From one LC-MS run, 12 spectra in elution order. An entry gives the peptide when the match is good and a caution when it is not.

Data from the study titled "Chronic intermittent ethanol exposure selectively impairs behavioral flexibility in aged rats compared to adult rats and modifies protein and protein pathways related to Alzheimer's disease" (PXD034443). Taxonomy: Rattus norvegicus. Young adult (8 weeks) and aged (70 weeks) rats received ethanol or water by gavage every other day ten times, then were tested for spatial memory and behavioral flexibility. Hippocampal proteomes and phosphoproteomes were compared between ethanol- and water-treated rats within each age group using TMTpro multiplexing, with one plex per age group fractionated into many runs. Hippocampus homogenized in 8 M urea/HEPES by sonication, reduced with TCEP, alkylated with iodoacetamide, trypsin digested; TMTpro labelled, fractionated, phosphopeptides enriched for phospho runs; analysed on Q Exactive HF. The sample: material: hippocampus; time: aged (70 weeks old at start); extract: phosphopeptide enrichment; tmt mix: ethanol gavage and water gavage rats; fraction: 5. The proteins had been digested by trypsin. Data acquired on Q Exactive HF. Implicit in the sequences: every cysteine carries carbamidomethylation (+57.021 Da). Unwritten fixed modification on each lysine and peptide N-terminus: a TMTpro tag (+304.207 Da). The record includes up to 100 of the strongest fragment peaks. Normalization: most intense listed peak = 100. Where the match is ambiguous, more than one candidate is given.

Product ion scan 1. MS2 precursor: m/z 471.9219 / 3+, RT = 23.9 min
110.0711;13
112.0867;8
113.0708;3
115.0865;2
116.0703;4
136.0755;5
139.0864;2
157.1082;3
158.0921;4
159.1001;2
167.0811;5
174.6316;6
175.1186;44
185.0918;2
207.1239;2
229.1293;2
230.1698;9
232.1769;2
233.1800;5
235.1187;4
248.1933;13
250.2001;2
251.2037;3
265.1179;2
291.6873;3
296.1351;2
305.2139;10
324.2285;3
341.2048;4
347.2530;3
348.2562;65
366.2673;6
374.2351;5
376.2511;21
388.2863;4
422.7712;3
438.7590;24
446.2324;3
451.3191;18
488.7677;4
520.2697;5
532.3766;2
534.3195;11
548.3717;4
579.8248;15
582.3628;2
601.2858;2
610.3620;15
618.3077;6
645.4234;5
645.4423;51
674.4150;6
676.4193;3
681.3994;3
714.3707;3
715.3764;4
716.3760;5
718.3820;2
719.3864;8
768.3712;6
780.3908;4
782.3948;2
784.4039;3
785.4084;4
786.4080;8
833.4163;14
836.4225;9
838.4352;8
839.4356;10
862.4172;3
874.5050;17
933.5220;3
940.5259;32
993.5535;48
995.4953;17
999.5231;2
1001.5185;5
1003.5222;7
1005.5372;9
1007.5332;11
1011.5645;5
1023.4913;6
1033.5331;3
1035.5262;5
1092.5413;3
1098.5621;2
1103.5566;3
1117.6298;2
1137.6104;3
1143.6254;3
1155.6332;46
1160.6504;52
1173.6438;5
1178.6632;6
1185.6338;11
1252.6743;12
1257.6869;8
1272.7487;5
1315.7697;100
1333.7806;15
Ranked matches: unknown

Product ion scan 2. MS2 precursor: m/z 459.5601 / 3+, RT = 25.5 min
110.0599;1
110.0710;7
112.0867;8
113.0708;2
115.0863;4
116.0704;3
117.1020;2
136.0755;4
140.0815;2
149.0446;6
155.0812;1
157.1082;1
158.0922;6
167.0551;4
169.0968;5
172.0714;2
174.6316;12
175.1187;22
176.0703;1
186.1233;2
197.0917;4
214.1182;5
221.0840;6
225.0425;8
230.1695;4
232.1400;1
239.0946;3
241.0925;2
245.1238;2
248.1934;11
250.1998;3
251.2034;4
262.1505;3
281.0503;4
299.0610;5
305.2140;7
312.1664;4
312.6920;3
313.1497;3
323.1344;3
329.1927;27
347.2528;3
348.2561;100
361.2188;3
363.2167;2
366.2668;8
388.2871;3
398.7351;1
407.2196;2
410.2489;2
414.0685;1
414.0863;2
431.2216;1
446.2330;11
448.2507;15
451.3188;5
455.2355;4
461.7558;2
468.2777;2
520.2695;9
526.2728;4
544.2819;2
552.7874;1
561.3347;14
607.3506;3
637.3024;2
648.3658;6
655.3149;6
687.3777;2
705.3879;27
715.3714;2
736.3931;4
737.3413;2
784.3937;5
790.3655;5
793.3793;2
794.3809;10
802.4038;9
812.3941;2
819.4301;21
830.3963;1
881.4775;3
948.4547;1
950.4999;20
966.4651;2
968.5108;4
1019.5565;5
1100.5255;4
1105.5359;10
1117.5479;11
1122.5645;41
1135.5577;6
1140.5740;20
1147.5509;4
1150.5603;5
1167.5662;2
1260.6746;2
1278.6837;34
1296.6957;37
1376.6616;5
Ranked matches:
  YREAGS[Phospho]PGR (prob. 0.50)
Fragment annotation:
m/z 329.1927: y3+
m/z 175.1187: y1+
m/z 950.4999: b6-H3PO4+
m/z 112.0867: immonium R-NH3
m/z 305.2140: tag ion
m/z 158.0922: y1-NH3+
m/z 655.3149: y7-H3PO4+
m/z 1376.6616: precursor+
m/z 736.3931: b3-NH3+
m/z 526.2728: y6-H3PO4+
m/z 136.0755: immonium Y
m/z 455.2355: y5-H3PO4+
m/z 312.1664: y3-NH3+
m/z 607.3506: b2-NH3+
m/z 881.4775: b5+
m/z 312.6920: b2++
m/z 468.2777: b1+
m/z 232.1400: y2+
m/z 552.7874: b8-H3PO4++
m/z 157.1082: y1-H2O+

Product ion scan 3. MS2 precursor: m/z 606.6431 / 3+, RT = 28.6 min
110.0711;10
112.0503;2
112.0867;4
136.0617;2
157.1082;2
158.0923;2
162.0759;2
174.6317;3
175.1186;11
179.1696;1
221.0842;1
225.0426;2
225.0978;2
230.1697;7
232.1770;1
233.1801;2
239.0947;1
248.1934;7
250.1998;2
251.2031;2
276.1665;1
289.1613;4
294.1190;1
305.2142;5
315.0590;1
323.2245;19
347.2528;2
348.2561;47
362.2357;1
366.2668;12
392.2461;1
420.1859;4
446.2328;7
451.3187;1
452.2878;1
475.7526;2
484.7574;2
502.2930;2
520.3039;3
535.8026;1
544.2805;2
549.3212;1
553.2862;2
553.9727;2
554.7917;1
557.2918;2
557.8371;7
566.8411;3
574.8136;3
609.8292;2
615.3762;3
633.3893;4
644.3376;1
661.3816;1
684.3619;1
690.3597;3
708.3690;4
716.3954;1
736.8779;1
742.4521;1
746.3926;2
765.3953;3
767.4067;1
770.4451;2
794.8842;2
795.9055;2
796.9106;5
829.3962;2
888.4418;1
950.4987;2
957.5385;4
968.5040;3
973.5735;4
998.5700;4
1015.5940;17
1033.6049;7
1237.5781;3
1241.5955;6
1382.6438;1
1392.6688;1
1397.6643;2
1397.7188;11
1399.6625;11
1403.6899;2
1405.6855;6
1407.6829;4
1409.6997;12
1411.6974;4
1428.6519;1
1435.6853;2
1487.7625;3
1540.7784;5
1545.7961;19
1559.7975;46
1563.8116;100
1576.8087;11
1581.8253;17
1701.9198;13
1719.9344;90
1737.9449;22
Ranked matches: unidentified

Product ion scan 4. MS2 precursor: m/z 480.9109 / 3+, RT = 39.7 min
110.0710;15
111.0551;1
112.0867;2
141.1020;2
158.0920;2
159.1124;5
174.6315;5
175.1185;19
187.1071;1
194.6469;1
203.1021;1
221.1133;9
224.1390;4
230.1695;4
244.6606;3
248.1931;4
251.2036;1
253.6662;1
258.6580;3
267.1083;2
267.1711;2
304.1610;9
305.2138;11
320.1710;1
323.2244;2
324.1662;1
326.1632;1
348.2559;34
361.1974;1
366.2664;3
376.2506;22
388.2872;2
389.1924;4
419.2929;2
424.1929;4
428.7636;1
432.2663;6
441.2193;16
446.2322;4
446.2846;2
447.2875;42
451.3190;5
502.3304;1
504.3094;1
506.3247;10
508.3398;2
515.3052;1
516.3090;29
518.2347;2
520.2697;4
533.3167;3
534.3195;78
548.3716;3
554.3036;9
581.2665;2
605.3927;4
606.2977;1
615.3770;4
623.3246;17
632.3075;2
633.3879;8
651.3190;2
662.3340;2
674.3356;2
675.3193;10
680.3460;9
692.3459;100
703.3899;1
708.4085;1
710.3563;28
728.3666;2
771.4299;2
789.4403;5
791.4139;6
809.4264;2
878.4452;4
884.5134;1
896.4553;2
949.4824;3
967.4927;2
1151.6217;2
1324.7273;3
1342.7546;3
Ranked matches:
  AASVSS[Phospho]LHER (prob. 0.95)
Modifications: phosphorylation on S6; Taxon: Rattus norvegicus
Fragment annotation:
m/z 534.3195: b3+
m/z 447.2875: b2+
m/z 348.2559: a1+
m/z 516.3090: b3-H2O+
m/z 710.3563: y6-H3PO4+
m/z 376.2506: b1+
m/z 175.1185: y1+
m/z 623.3246: y5-H3PO4+
m/z 441.2193: y3+
m/z 110.0710: immonium H
m/z 305.2138: tag ion
m/z 506.3247: a3+
m/z 554.3036: y4+
m/z 304.1610: y2+
m/z 221.1133: y3++
m/z 633.3879: b4+
m/z 159.1124: internal SV-CO
m/z 789.4403: b6-H3PO4+
m/z 605.3927: a4+
m/z 615.3770: b4-H2O+
m/z 424.1929: y3-NH3+
m/z 809.4264: y7-H3PO4+
m/z 896.4553: y8-H3PO4+
m/z 967.4927: y9-H3PO4+
m/z 419.2929: a2+
m/z 158.0920: y1-NH3+
m/z 267.1083: internal HE
m/z 112.0867: immonium R-NH3
m/z 187.1071: internal SV

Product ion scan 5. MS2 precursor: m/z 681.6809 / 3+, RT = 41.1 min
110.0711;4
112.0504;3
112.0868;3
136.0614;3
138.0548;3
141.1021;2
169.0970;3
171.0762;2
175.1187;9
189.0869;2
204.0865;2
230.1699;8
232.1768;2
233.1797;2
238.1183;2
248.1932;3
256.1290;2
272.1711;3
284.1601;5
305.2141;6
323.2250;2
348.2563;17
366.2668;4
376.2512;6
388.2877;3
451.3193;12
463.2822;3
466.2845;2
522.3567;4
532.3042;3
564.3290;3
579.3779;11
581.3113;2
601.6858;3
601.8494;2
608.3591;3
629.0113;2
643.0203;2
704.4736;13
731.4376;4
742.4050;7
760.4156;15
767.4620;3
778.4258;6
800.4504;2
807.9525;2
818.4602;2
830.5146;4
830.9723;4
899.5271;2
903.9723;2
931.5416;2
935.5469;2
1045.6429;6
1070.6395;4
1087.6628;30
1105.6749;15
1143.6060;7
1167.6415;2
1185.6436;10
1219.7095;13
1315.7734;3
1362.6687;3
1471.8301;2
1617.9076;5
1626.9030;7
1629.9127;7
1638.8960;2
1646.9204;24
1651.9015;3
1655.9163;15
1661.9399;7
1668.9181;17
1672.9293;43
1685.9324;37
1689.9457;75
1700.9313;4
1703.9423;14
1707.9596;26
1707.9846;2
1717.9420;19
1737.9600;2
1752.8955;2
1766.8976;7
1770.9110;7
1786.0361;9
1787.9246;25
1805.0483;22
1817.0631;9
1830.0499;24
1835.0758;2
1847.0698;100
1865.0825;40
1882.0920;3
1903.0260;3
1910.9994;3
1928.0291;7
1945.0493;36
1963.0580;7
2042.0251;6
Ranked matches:
  ASS[Phospho]LDTRGS[Phospho]PKR (prob. 0.70)
  ASS[Phospho]LDT[Phospho]RGSPKR (prob. 0.10)
These differ only in where the modification sits.
Taxon: Rattus norvegicus
Fragment annotation, assuming the first:
m/z 1087.6628: y7-H3PO4+
m/z 348.2563: a1+
m/z 760.4156: b5-H3PO4+
m/z 704.4736: y3+
m/z 1185.6436: y7+
m/z 175.1187: y1+
m/z 305.2141: tag ion
m/z 376.2512: b1+
m/z 830.5146: y5-H3PO4+
m/z 1315.7734: y9-H3PO4+
m/z 112.0868: immonium R-NH3
m/z 532.3042: b3-H3PO4+
m/z 463.2822: b2+
m/z 1167.6415: y7-H2O+
m/z 601.8494: y8-H3PO4++

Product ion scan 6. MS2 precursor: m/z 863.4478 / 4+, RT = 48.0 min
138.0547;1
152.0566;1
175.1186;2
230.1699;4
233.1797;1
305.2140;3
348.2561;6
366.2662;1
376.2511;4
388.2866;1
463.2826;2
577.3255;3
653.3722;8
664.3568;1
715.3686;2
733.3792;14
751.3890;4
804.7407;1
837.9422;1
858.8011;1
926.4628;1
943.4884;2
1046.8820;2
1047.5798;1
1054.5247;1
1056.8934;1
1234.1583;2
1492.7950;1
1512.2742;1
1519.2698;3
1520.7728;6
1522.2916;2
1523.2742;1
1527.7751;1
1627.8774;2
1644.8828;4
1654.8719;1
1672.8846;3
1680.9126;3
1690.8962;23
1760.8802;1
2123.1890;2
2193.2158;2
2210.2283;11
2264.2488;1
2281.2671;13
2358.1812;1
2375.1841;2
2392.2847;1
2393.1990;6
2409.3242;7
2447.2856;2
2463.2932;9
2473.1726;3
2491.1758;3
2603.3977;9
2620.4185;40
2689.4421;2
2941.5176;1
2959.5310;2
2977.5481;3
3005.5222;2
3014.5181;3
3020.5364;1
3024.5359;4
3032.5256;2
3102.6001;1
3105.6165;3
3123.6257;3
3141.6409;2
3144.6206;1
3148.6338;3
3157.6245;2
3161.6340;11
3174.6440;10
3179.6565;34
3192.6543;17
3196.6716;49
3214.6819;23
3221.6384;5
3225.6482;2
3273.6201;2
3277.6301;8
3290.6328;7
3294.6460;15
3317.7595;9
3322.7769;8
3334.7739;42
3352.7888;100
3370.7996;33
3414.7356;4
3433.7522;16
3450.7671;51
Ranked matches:
  ASGGSS[Phospho]PNQASKPTASLSSHTRPPVQGR (prob. 0.98)
Modifications: phosphorylation on S6; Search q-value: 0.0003; Taxon: Rattus norvegicus
Fragment annotation:
m/z 3450.7671: precursor+
m/z 2620.4185: y22+
m/z 1690.8962: y16+
m/z 733.3792: b6-H3PO4+
m/z 2281.2671: y19+
m/z 2210.2283: y18+
m/z 2603.3977: y22-NH3+
m/z 653.3722: y6+
m/z 2409.3242: y20+
m/z 348.2561: a1+
m/z 376.2511: b1+
m/z 2977.5481: y27-H3PO4+
m/z 305.2140: tag ion
m/z 1672.8846: y16-H2O+
m/z 577.3255: b4+
m/z 2193.2158: y18-NH3+
m/z 175.1186: y1+
m/z 2689.4421: y23-H3PO4+
m/z 463.2826: b2+
m/z 2123.1890: y17+
m/z 1492.7950: y14+
m/z 2392.2847: y20-NH3+
m/z 2264.2488: y19-NH3+
m/z 664.3568: b5+
m/z 1760.8802: b12+
m/z 1047.5798: y9+

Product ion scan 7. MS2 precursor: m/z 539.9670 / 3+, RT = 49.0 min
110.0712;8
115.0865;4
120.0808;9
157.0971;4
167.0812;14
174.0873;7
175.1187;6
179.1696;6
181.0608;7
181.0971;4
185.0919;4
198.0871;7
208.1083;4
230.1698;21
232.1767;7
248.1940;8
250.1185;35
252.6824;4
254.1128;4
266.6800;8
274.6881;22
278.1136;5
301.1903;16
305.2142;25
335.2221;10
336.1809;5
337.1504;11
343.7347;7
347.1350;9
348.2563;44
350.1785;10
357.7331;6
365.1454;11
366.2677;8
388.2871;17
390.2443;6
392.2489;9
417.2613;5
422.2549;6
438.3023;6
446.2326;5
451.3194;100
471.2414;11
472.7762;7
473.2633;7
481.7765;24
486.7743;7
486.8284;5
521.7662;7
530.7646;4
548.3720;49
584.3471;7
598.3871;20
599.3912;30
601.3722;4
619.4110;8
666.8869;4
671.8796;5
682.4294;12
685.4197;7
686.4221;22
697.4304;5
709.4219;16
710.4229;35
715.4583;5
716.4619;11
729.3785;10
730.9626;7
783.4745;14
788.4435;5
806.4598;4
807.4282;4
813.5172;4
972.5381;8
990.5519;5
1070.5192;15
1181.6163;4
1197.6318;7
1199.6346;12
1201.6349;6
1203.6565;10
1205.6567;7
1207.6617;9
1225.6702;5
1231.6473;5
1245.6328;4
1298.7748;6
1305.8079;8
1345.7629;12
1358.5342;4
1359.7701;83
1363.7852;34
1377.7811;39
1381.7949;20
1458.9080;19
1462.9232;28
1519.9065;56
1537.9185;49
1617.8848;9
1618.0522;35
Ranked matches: unassigned

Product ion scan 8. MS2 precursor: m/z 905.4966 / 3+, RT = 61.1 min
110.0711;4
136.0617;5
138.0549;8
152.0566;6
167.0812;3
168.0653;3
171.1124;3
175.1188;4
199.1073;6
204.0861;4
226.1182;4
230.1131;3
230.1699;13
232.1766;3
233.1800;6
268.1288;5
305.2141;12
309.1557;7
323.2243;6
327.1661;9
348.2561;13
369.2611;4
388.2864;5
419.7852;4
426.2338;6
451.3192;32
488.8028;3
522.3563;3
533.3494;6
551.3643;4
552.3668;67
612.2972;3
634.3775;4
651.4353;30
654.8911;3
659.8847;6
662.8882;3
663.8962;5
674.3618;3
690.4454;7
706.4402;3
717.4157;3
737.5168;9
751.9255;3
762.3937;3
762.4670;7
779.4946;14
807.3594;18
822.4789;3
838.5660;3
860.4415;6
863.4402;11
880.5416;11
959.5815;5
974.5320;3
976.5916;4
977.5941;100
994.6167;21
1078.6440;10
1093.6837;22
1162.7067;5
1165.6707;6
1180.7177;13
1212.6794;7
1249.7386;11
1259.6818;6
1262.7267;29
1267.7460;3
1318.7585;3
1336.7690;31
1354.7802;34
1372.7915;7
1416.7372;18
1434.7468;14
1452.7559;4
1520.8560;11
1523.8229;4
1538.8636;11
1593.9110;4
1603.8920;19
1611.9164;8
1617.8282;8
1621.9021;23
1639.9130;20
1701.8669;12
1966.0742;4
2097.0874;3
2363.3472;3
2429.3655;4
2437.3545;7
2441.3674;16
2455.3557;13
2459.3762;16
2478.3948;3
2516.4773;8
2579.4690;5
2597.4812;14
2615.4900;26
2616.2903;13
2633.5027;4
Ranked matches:
  KTSS[Phospho]VSSSPSTPTQVTK (prob. 0.50)
  KTS[Phospho]SVSSSPSTPTQVTK (prob. 0.40)
  KTSSVS[Phospho]SSPSTPTQVTK (prob. 0.10)
These differ only in where the modification sits.
Taxon: Rattus norvegicus
Fragment annotation, assuming the first:
m/z 977.5941: y6+
m/z 552.3668: y2+
m/z 1354.7802: b8-H3PO4+
m/z 451.3192: y1+
m/z 651.4353: y3+
m/z 1262.7267: y9+
m/z 1093.6837: b5-H3PO4+
m/z 994.6167: b4-H3PO4+
m/z 1639.9130: b11-H3PO4+
m/z 1434.7468: b8-H2O+
m/z 779.4946: y4+
m/z 1180.7177: b6-H3PO4+
m/z 305.2141: tag ion
m/z 880.5416: y5+
m/z 1538.8636: b10-H3PO4+
m/z 1078.6440: y7+
m/z 327.1661: internal PTQ
m/z 737.5168: b1+
m/z 309.1557: internal PTQ-H2O
m/z 762.4670: y4-NH3+
m/z 199.1073: internal TP
m/z 1165.6707: y8+
m/z 860.4415: b11-H2O++
m/z 426.2338: internal PTQV
m/z 959.5815: y6-H2O+
m/z 1966.0742: b14-H3PO4+
m/z 369.2611: b1++
m/z 1523.8229: y12+
m/z 634.3775: b7-H3PO4++
m/z 419.7852: b2++
m/z 1452.7559: b8+
m/z 838.5660: b2+
m/z 1267.7460: b7-H3PO4+
m/z 230.1131: internal TQ
m/z 674.3618: b7-H2O++
m/z 171.1124: internal TP-CO
m/z 612.2972: internal PSTPTQ

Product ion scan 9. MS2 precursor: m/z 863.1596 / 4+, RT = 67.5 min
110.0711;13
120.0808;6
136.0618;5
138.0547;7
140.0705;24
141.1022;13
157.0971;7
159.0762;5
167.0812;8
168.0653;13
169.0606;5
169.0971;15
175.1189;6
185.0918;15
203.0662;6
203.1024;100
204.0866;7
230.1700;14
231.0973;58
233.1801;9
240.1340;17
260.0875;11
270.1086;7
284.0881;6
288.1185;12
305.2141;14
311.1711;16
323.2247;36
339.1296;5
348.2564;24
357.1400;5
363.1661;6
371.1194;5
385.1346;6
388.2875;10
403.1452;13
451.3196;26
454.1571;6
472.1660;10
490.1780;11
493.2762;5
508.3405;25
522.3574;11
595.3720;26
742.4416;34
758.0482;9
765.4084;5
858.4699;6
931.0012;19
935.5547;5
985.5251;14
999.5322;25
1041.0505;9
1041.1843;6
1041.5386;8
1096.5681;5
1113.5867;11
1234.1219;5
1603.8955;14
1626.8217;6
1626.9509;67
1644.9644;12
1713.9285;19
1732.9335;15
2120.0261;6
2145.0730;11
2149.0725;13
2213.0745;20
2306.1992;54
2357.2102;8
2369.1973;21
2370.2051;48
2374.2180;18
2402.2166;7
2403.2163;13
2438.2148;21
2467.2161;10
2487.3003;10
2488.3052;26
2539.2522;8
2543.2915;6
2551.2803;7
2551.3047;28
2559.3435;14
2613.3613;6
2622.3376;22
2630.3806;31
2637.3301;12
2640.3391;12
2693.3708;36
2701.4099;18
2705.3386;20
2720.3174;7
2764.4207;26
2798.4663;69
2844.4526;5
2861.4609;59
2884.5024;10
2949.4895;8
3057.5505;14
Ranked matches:
  TEGDS[Phospho]PAAALSPQM[Oxidation]HQESVQQDFSGK (prob. 0.55)
Fragment annotation:
m/z 742.4416: y4+
m/z 451.3196: y1+
m/z 595.3720: y3+
m/z 508.3405: y2+
m/z 305.2141: tag ion
m/z 985.5251: y6+
m/z 110.0711: immonium H
m/z 1113.5867: y7+
m/z 120.0808: immonium F
m/z 1096.5681: y7-NH3+

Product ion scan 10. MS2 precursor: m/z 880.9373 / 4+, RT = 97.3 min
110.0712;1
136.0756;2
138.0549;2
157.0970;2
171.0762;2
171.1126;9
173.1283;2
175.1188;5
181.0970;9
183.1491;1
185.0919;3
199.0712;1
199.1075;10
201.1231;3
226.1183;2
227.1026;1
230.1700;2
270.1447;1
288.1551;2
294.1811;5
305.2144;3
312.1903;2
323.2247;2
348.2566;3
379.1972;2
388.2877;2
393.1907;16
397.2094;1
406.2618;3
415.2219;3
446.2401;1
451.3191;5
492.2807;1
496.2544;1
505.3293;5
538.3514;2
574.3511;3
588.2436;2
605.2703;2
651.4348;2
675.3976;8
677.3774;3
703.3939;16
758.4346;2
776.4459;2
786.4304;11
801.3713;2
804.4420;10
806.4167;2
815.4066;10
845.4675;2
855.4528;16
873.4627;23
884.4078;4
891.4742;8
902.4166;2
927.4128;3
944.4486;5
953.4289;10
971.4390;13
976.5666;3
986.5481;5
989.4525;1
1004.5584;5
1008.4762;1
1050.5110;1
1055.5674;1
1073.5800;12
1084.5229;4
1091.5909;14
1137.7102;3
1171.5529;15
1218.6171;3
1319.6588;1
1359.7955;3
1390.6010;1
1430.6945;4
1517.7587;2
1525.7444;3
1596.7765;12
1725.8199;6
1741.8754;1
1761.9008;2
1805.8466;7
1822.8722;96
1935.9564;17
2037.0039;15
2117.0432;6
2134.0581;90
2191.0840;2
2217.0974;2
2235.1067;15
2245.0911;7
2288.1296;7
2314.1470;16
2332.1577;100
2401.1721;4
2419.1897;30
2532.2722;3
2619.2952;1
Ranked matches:
  TVS[Phospho]ETSLSPTPTLPEAAQRPEEPLPDSMR (prob. 0.98)
Modifications: phosphorylation on S3; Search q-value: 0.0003; Taxon: Rattus norvegicus
Fragment annotation:
m/z 2332.1577: y21+
m/z 1822.8722: y16+
m/z 2134.0581: y19+
m/z 2419.1897: y22+
m/z 1935.9564: y17+
m/z 703.3939: b4-H3PO4+
m/z 2314.1470: y21-H2O+
m/z 393.1907: y3+
m/z 1171.5529: b8-H2O+
m/z 2235.1067: y20+
m/z 2037.0039: y18+
m/z 1091.5909: b8-H3PO4+
m/z 971.4390: b6-H2O+
m/z 1596.7765: y14+
m/z 815.4066: y7+
m/z 804.4420: b5-H3PO4+
m/z 199.1075: internal PT
m/z 181.0970: internal PT-H2O
m/z 171.1126: internal PT-CO
m/z 891.4742: b6-H3PO4+
m/z 1805.8466: y16-NH3+
m/z 2117.0432: y19-NH3+
m/z 1725.8199: y15+
m/z 175.1188: y1+
m/z 1004.5584: b7-H3PO4+
m/z 505.3293: b2+
m/z 294.1811: internal PTL-H2O
m/z 944.4486: y8+
m/z 2401.1721: y22-H2O+
m/z 1084.5229: b7-H2O+
m/z 884.4078: b5-H2O+
m/z 406.2618: b1+
m/z 2532.2722: y23+
m/z 574.3511: b3-H3PO4+
m/z 201.1231: internal SL
m/z 305.2144: tag ion
m/z 1525.7444: y13+
m/z 185.0919: internal SP
m/z 173.1283: internal SL-CO
m/z 902.4166: b5+
m/z 605.2703: y5+
m/z 312.1903: internal PTL
m/z 157.0970: internal SP-CO
m/z 2217.0974: y20-H2O+
m/z 801.3713: b4+
m/z 288.1551: internal SLS
m/z 588.2436: y5-NH3+
m/z 270.1447: internal SLS-H2O
m/z 397.2094: internal PTPT
m/z 227.1026: internal PE
m/z 989.4525: b6+
m/z 2619.2952: y24+

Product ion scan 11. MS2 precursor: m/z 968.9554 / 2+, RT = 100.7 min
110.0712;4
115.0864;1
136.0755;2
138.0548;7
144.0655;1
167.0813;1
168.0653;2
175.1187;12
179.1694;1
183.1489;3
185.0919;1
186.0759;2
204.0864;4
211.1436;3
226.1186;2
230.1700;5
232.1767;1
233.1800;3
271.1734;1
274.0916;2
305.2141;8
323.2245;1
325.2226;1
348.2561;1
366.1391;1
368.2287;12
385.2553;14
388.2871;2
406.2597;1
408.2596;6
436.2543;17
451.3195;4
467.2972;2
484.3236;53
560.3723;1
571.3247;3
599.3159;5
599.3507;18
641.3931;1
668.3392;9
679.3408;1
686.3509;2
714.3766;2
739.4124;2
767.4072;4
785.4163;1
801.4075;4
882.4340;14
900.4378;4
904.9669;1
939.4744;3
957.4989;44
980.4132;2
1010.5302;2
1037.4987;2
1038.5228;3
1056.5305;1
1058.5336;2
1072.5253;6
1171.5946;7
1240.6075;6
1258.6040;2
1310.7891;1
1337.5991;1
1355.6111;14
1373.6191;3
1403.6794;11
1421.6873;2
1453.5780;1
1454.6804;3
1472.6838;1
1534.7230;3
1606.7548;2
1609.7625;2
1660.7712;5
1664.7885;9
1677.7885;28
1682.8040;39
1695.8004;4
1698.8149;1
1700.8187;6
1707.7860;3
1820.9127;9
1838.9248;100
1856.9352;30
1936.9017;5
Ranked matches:
  MYS[Phospho]VDGVSDDVPIR (prob. 0.99)
Modifications: phosphorylation on S3; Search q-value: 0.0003
Fragment annotation:
m/z 484.3236: y4+
m/z 957.4989: y9+
m/z 599.3507: y5+
m/z 436.2543: b1+
m/z 385.2553: y3+
m/z 882.4340: b5-H3PO4+
m/z 1355.6111: b10-H3PO4+
m/z 175.1187: y1+
m/z 368.2287: y3-NH3+
m/z 1403.6794: y13-H3PO4+
m/z 668.3392: b3-H3PO4+
m/z 305.2141: tag ion
m/z 1171.5946: y11+
m/z 1072.5253: y10+
m/z 408.2596: a1+
m/z 599.3159: b2+
m/z 1936.9017: precursor+
m/z 767.4072: b4-H3PO4+
m/z 801.4075: y7+
m/z 1454.6804: b11-H3PO4+
m/z 1038.5228: b7-H3PO4+
m/z 183.1489: internal PI-CO
m/z 571.3247: a2+
m/z 211.1436: internal PI
m/z 136.0755: immonium Y
m/z 980.4132: b5+
m/z 714.3766: y6+
m/z 467.2972: y4-NH3+
m/z 271.1734: y2-NH3+
m/z 1453.5780: b10+

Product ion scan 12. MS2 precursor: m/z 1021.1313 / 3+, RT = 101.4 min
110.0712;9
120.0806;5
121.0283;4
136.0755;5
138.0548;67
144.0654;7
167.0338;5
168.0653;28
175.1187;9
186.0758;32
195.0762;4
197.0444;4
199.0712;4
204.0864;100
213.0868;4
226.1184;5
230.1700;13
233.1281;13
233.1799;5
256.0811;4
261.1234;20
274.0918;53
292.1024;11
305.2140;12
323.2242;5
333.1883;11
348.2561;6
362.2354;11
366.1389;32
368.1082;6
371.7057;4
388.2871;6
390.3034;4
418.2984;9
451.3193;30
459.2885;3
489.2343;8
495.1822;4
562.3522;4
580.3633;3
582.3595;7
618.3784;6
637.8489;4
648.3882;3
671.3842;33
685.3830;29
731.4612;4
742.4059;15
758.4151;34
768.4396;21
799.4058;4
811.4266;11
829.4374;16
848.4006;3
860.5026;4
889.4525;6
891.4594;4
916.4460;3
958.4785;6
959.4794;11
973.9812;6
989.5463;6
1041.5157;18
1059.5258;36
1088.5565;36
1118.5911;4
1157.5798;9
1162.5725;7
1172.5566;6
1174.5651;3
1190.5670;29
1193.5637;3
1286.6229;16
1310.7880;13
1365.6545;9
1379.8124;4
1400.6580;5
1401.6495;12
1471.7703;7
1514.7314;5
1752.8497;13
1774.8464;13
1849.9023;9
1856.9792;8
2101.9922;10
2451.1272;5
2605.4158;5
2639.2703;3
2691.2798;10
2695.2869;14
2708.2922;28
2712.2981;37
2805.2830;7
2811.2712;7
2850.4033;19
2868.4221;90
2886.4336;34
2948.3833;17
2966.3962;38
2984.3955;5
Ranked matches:
  GPPEGSETMPY[Phospho]IDESPTMSPQLSAR (prob. 0.55)
  GPPEGSETMPYIDES[Phospho]PTMSPQLSAR (prob. 0.35)
These differ only in where the modification sits.
Taxon: Rattus norvegicus
Fragment annotation, assuming the first:
m/z 1059.5258: b8+
m/z 758.4151: y7+
m/z 671.3842: y6+
m/z 1190.5670: b9+
m/z 685.3830: b4+
m/z 1041.5157: b8-H2O+
m/z 829.4374: b6+
m/z 742.4059: b5+
m/z 305.2140: tag ion
m/z 811.4266: b6-H2O+
m/z 333.1883: y3+
m/z 362.2354: b1+
m/z 175.1187: y1+
m/z 1162.5725: a9+
m/z 889.4525: y8+
m/z 958.4785: b7+
m/z 1172.5566: b9-H2O+
m/z 136.0755: immonium Y
m/z 1400.6580: y13-H2O+
m/z 459.2885: b2+